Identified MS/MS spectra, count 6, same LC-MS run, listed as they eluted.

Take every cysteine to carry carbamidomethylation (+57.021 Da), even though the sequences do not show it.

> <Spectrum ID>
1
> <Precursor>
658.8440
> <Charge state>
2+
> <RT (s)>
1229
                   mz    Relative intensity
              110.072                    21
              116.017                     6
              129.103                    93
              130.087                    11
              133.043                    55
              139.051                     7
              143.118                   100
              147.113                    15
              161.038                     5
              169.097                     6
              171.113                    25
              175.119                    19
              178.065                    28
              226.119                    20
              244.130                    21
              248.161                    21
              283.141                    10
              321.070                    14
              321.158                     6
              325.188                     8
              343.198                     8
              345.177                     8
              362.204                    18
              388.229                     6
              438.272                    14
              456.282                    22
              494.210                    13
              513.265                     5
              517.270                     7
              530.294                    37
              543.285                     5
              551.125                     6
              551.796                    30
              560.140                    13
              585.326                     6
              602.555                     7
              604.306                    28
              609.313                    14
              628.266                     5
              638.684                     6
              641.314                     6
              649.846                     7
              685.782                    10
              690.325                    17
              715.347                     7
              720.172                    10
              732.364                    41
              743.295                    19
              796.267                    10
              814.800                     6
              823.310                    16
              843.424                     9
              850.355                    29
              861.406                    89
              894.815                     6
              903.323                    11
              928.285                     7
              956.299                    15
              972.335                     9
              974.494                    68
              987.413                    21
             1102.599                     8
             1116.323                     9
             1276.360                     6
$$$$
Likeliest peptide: VDKLEQSENVR
Confidence in the match: secure
Other possibilities: none
Calculated mass: 1315.6732 Da | Matched intensity: 32% | Precursor neutral mass: 1315.673 Da | Stretches of unproven order: N9-V10
Assignments: [(175.119, "y1"), (388.229, "y3"), (517.270, "y4"), (604.306, "y5"), (732.364, "y6"), (861.406, "y7"), (974.494, "y8"), (1102.599, "y9"), (551.796, "y9++"), (609.313, "y10++"), (343.198, "b3"), (456.282, "b4"), (585.326, "b5"), (543.285, "y9-NH3++"), (325.188, "b3-H2O"), (438.272, "b4-H2O"), (649.846, "p-H2O++")]

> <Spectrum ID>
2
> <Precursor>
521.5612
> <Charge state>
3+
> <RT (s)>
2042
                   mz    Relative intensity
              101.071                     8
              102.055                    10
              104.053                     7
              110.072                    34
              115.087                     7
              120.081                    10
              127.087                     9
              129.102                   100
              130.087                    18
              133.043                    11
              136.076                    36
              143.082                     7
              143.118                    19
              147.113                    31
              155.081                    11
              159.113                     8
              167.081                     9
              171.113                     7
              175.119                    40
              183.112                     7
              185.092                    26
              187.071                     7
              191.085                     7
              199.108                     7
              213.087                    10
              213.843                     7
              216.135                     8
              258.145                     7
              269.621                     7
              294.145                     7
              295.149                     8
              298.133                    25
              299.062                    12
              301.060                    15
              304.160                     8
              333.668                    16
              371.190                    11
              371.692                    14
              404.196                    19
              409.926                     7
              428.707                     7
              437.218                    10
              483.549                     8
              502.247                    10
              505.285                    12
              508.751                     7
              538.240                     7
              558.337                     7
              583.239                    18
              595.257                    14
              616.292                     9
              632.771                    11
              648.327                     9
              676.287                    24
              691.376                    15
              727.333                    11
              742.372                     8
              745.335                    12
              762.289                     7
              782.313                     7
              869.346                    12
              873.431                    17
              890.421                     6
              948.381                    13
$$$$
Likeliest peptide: [Acetyl]-SRHDGVSCDSCLK
Confidence in the match: probable
Other possibilities: none
Calculated mass: 1561.6613 Da | Matched intensity: 31% | Precursor neutral mass: 1561.662 Da | Stretches of unproven order: S1-D4, C8-L12
Assignments: [(147.113, "y1"), (782.313, "y6"), (869.346, "y7"), (538.240, "b4"), (269.621, "b4++"), (595.257, "b5"), (298.133, "b5++"), (129.102, "y1-H2O"), (130.087, "y1-NH3"), (102.055, "a1"), (110.072, "Imm-H"), (133.043, "Imm-C(cam)")]

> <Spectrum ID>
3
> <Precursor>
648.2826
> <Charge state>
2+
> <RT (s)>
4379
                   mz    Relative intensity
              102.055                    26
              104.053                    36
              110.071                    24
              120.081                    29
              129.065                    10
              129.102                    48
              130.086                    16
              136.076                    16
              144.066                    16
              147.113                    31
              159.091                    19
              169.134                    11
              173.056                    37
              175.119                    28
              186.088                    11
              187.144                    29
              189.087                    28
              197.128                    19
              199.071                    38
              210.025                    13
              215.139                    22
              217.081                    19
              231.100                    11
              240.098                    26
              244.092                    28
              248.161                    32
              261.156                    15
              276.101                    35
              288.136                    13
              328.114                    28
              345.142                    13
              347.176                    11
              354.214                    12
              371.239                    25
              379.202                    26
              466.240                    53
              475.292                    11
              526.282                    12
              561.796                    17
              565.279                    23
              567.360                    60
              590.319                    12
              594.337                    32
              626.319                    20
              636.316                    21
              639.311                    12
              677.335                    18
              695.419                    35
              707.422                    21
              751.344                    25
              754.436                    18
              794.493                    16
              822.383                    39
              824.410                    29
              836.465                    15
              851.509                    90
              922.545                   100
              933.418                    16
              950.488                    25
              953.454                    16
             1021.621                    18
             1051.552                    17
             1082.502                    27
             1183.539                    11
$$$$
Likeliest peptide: DTEQADAWMTK
Confidence in the match: secure
Other possibilities: none
Calculated mass: 1294.5500 Da | Matched intensity: 29% | Precursor neutral mass: 1294.551 Da | Stretches of unproven order: D1-T2, E3-Q4
Assignments: [(147.113, "y1"), (248.161, "y2"), (379.202, "y3"), (565.279, "y4"), (636.316, "y5"), (751.344, "y6"), (822.383, "y7"), (217.081, "b2"), (129.102, "y1-H2O"), (130.086, "y1-NH3"), (933.418, "y8-NH3"), (199.071, "b2-H2O"), (328.114, "b3-H2O"), (189.087, "a2"), (102.055, "Imm-E"), (104.053, "Imm-M"), (159.091, "Imm-W")]
Another precursor seems to contribute: LTEEFSDTLNK, 2+, precursor 648.82. Ions: b2 215.139, y2 261.156, y5 590.319, y7 824.410, y8 953.454, y9 1082.502

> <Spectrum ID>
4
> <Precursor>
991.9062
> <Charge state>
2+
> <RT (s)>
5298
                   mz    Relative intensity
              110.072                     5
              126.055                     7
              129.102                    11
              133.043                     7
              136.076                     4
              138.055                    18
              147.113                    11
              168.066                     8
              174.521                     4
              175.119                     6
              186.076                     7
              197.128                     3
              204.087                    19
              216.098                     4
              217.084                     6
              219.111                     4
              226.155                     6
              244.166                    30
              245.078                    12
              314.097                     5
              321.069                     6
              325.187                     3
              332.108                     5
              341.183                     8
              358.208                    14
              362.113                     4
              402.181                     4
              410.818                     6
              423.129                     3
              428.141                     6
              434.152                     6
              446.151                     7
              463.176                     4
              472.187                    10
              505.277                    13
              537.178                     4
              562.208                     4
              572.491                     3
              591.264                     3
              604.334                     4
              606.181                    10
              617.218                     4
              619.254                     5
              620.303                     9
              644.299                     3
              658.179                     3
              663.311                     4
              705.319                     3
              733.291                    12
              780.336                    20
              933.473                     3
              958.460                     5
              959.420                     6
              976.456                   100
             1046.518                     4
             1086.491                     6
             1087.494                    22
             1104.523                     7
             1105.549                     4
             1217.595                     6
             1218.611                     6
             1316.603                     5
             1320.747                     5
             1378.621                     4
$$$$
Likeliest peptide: DESNCCLQPVCDFNPK
Confidence in the match: secure
Other possibilities: none
Calculated mass: 1981.7968 Da | Matched intensity: 68% | Precursor neutral mass: 1981.798 Da | Stretches of unproven order: D1-E2, P9-V10
Assignments: [(147.113, "y1"), (244.166, "y2"), (358.208, "y3"), (505.277, "y4"), (620.303, "y5"), (780.336, "y6"), (976.456, "y8"), (1104.523, "y9"), (1217.595, "y10"), (245.078, "b2"), (332.108, "b3"), (446.151, "b4"), (606.181, "b5"), (129.102, "y1-H2O"), (226.155, "y2-H2O"), (341.183, "y3-NH3"), (959.420, "y8-NH3"), (1086.491, "y9-H2O"), (1087.494, "y9-NH3"), (314.097, "b3-H2O"), (428.141, "b4-H2O"), (217.084, "a2"), (197.128, "int. PV"), (321.069, "int. CC"), (325.187, "int. QPV"), (362.113, "int. SNC"), (402.181, "int. CLQ"), (434.152, "int. CCL"), (472.187, "int. PVCD"), (537.178, "int. CDFN"), (562.208, "int. CCLQ"), (619.254, "int. PVCDF"), (133.043, "Imm-C(cam)")]

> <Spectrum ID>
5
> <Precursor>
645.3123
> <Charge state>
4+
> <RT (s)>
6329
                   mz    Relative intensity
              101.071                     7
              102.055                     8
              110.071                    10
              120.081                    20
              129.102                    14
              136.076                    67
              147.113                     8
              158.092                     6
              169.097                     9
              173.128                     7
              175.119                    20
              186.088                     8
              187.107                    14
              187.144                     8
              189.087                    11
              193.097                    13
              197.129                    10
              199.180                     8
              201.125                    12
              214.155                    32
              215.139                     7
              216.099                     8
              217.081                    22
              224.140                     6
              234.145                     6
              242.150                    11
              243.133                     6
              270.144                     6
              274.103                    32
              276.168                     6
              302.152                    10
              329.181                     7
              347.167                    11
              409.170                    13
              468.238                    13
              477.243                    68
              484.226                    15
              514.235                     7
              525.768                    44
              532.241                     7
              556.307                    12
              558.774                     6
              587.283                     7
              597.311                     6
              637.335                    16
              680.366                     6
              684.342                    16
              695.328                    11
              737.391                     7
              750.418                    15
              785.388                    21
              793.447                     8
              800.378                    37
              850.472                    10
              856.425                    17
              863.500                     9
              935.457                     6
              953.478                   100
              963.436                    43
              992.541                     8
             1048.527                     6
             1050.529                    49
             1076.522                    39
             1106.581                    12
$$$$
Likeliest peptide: KGADALEDYLISEGYPATSIHGDR
Confidence in the match: secure
Other possibilities: none
Calculated mass: 2577.2347 Da | Matched intensity: 63% | Precursor neutral mass: 2577.220 Da | Stretches of unproven order: K1-L6, E7-D8, S12-E13, G22-D23
Assignments: [(175.119, "y1"), (347.167, "y3"), (484.226, "y4"), (597.311, "y5"), (684.342, "y6"), (785.388, "y7"), (856.425, "y8"), (953.478, "y9"), (477.243, "y9++"), (558.774, "y10++"), (587.283, "y11++"), (695.328, "y13++"), (556.307, "b6"), (800.378, "b8"), (963.436, "b9"), (1076.522, "b10"), (158.092, "y1-NH3"), (468.238, "y9-H2O++"), (169.097, "b2-NH3"), (120.081, "b3-H2O++"), (270.144, "b6-NH3++"), (1048.527, "a10"), (173.128, "int. IS-CO"), (189.087, "int. TS"), (201.125, "int. IS"), (215.139, "int. LE-CO"), (217.081, "int. SE"), (243.133, "int. LE"), (274.103, "int. SEG"), (102.055, "Imm-E"), (110.071, "Imm-H"), (136.076, "Imm-Y")]

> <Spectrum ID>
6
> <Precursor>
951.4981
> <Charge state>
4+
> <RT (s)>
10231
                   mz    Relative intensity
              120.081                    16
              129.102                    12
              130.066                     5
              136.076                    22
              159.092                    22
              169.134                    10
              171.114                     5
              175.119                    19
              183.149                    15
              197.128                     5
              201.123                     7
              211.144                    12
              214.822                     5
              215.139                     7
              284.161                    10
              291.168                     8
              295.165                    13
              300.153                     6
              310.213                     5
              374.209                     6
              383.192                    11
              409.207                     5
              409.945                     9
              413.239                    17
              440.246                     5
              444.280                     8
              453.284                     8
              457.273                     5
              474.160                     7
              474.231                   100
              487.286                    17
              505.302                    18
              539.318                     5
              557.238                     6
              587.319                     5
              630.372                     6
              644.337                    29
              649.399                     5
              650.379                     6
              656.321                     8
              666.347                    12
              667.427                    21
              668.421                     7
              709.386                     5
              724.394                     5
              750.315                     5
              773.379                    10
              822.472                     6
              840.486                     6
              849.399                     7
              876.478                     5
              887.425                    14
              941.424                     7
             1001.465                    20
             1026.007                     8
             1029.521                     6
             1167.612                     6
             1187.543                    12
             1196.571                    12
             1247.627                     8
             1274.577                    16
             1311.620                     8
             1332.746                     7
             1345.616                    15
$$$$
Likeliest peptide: TLKNPIPVSPGLDPLSLLTDDATVASWNNEGLPSDR
Confidence in the match: probable
Other possibilities: none
Calculated mass: 3801.9425 Da | Matched intensity: 52% | Precursor neutral mass: 3801.963 Da | Stretches of unproven order: T1-L2, K3-N4, P5-D13, P14-V24, P33-D35
Assignments: [(175.119, "y1"), (474.231, "y4"), (587.319, "y5"), (644.337, "y6"), (773.379, "y7"), (887.425, "y8"), (1001.465, "y9"), (1187.543, "y10"), (1274.577, "y11"), (1345.616, "y12"), (215.139, "b2"), (457.273, "b4"), (1332.746, "b13"), (197.128, "b2-H2O"), (440.246, "b4-NH3"), (649.399, "b6-H2O"), (171.114, "int. GL"), (183.149, "int. PI-CO"), (201.123, "int. LS"), (211.144, "int. PI"), (284.161, "int. PVS"), (300.153, "int. EGL"), (310.213, "int. IPV"), (383.192, "int. PGLD"), (453.284, "int. LKNP"), (159.092, "Imm-W")]

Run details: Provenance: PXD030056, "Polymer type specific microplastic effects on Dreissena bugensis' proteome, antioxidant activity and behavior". Material from Dreissena rostriformis bugensis was analysed. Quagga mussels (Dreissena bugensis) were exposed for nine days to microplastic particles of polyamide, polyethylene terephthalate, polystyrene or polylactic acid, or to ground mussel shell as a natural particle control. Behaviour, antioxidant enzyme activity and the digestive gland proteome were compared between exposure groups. Sample conditions: material: digestive gland. Protease: trypsin. The instrument used was Q Exactive HF-X.